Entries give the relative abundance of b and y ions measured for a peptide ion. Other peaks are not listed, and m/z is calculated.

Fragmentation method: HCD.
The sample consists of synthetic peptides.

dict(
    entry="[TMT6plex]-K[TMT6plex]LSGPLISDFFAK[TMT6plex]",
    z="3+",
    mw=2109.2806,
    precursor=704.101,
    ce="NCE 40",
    ms2=[(527.855, 100, "b6^2"), (422.786, 87, "b4^2"), (685.426, 69, "b9^2"), (447.313, 64, "y2"), (376.276, 50, "y1"), (471.313, 49, "b5^2"), (594.381, 47, "y3"), (943.509, 45, "y6"), (741.450, 38, "y4"), (394.276, 30, "b3^2"), (584.397, 27, "b7^2"), (587.428, 20, "b1"), (844.566, 20, "b4"), (856.477, 18, "y5"), (294.218, 14, "b1^2"), (1054.703, 13, "b6"), (350.760, 11, "b2^2"), (787.544, 11, "b3"), (1056.593, 10, "y7"), (700.512, 9, "b2"), (627.913, 8, "b8^2"), (758.961, 6, "b10^2"), (1369.846, 6, "b9"), (941.618, 3, "b5"), (1167.786, 3, "b7"), (832.495, 2, "b11^2"), (1169.677, 2, "y8"), (1266.729, 2, "y9"), (1323.751, 2, "y10"), (1410.783, 2, "y11"), (1523.867, 1, "y12")]
)

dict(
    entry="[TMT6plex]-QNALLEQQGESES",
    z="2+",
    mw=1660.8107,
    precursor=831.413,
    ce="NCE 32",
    ms2=[(656.393, 100, "b4"), (769.477, 100, "b5"), (898.520, 91, "b6"), (1026.578, 42, "b7"), (543.309, 34, "b3"), (1154.637, 26, "b8"), (472.272, 13, "b2"), (1340.701, 13, "b10"), (322.124, 11, "y3"), (1211.658, 8, "b9"), (358.229, 7, "b1"), (636.247, 7, "y6"), (235.092, 3, "y2"), (764.306, 3, "y7"), (106.050, 2, "y1")]
)

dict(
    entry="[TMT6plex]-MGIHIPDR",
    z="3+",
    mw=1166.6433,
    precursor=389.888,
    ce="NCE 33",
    ms2=[(387.199, 100, "y3"), (531.316, 100, "b3"), (175.119, 51, "y1"), (418.232, 39, "b2"), (334.691, 26, "b4^2"), (500.283, 23, "y4"), (668.375, 15, "b4"), (290.146, 5, "y2"), (319.174, 5, "y5^2"), (361.211, 5, "b1"), (194.103, 3, "y3^2"), (637.342, 3, "y5")]
)

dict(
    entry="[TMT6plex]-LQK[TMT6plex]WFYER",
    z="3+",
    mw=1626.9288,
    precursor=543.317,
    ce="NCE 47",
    ms2=[(175.119, 100, "y1"), (414.789, 58, "b3^2"), (343.254, 40, "b1"), (471.313, 29, "b2"), (507.829, 21, "b4^2"), (614.293, 13, "y4"), (467.225, 12, "y3"), (800.373, 11, "y5"), (304.162, 10, "y2"), (581.363, 7, "b5^2"), (643.348, 3, "y7^2"), (579.319, 2, "y6^2")]
)

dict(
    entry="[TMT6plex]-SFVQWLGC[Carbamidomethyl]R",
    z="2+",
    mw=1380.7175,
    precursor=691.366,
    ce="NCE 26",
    ms2=[(990.561, 100, "b6"), (877.477, 88, "b5"), (175.119, 82, "y1"), (317.202, 75, "b1"), (563.339, 73, "b3"), (1065.530, 66, "y8"), (464.271, 60, "b2"), (819.393, 60, "y6"), (918.461, 46, "y7"), (392.171, 39, "y3"), (1047.583, 36, "b7"), (1207.613, 34, "b8"), (505.255, 31, "y4"), (335.150, 7, "y2")]
)

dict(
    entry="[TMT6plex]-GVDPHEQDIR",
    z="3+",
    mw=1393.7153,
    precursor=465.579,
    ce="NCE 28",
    ms2=[(501.287, 100, "b3"), (447.725, 65, "y7^2"), (288.203, 45, "y2"), (399.199, 21, "y6^2"), (660.331, 17, "y5"), (554.267, 6, "b8^2"), (531.289, 4, "y4"), (797.390, 4, "y6"), (175.119, 3, "y1"), (554.773, 3, "y9^2"), (598.340, 3, "b4"), (386.260, 2, "b2"), (368.203, 1, "b5^2"), (432.724, 1, "b6^2")]
)

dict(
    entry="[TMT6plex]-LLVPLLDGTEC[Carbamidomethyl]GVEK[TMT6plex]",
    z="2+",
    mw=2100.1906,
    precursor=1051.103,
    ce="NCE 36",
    ms2=[(456.338, 100, "b2"), (555.407, 84, "b3"), (1546.798, 60, "y12"), (343.254, 41, "b1"), (1108.551, 30, "y8"), (376.276, 21, "y1"), (821.439, 14, "y5"), (505.318, 12, "y2"), (1223.578, 12, "y9"), (993.655, 10, "b7"), (661.408, 8, "y4"), (1336.662, 8, "y10"), (765.544, 7, "b5"), (950.481, 6, "y6"), (1758.951, 6, "y14"), (878.628, 3, "b6"), (1449.746, 3, "y11"), (1645.867, 3, "y13"), (604.387, 2, "y3")]
)

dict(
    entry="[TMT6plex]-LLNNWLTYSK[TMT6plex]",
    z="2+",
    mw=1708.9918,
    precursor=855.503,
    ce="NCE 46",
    ms2=[(343.254, 100, "b1"), (684.424, 47, "b4"), (570.381, 42, "b3"), (456.338, 39, "b2"), (463.308, 28, "y2"), (376.276, 25, "y1"), (626.371, 17, "y3"), (727.419, 15, "y4"), (870.503, 12, "b5"), (840.503, 7, "y5"), (983.588, 4, "b6"), (1084.635, 2, "b7"), (1026.582, 1, "y6")]
)

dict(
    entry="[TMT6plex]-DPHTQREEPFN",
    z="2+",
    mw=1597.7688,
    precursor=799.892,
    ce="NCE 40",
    ms2=[(345.197, 100, "b1"), (1254.586, 18, "y10"), (791.368, 16, "y6"), (377.182, 8, "y3"), (579.309, 8, "b3"), (611.804, 6, "b8^2"), (482.762, 5, "b6^2"), (1020.474, 5, "y8"), (280.129, 4, "y2"), (442.250, 3, "b2"), (733.865, 3, "b10^2"), (133.061, 2, "y1"), (404.711, 2, "b5^2"), (547.283, 2, "b7^2"), (660.331, 2, "b9^2"), (680.357, 2, "b4"), (808.415, 2, "b5"), (919.427, 1, "y7"), (1157.533, 1, "y9")]
)

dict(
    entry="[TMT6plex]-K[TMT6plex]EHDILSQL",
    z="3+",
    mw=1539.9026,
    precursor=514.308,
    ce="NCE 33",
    ms2=[(484.782, 100, "b4^2"), (541.324, 80, "b5^2"), (597.866, 58, "b6^2"), (641.382, 25, "b7^2"), (132.102, 10, "y1"), (705.411, 10, "b8^2"), (427.268, 5, "b3^2"), (260.160, 3, "y2"), (347.193, 2, "y3"), (358.739, 2, "b2^2")]
)

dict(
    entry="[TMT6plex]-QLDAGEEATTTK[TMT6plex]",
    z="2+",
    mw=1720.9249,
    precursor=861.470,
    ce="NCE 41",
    ms2=[(586.340, 100, "b3"), (358.229, 93, "b1"), (376.276, 41, "y1"), (477.323, 28, "y2"), (843.441, 27, "b6"), (471.313, 26, "b2"), (578.371, 26, "y3"), (972.484, 25, "b7"), (679.419, 19, "y4"), (750.456, 19, "y5"), (657.377, 18, "b4"), (714.398, 16, "b5"), (1136.600, 15, "y9"), (1043.521, 13, "b8"), (879.498, 11, "y6"), (1065.562, 10, "y8"), (1144.568, 6, "b9"), (1364.711, 6, "y11"), (1251.627, 5, "y10"), (1008.541, 3, "y7"), (1245.616, 2, "b10"), (1346.664, 2, "b11")]
)

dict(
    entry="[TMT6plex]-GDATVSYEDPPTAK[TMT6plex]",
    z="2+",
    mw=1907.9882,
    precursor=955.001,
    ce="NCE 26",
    ms2=[(742.466, 100, "y5"), (1167.537, 52, "b9"), (673.372, 9, "b5"), (402.219, 8, "b2"), (376.276, 7, "y1"), (574.303, 5, "b4"), (645.413, 4, "y4"), (760.404, 4, "b6"), (1052.510, 4, "b8"), (447.313, 3, "y2"), (473.256, 3, "b3"), (857.493, 3, "y6"), (1236.631, 3, "y9"), (548.361, 2, "y3"), (923.467, 2, "b7"), (986.536, 1, "y7"), (1507.784, 1, "y12")]
)

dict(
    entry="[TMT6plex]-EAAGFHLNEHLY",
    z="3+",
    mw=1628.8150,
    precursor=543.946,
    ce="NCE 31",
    ms2=[(599.806, 100, "b9^2"), (705.377, 65, "b5"), (668.336, 47, "b10^2"), (421.722, 36, "b6^2"), (558.308, 34, "b4"), (535.285, 31, "b8^2"), (295.165, 20, "y2"), (478.264, 13, "b7^2"), (788.394, 13, "y6"), (182.081, 12, "y1"), (842.436, 12, "b6"), (1198.605, 9, "b9"), (675.310, 7, "y5"), (955.520, 7, "b7"), (432.224, 6, "y3"), (501.287, 6, "b3"), (430.250, 5, "b2"), (463.230, 5, "y7^2"), (359.213, 4, "b1"), (925.453, 3, "y7"), (1069.563, 2, "b8")]
)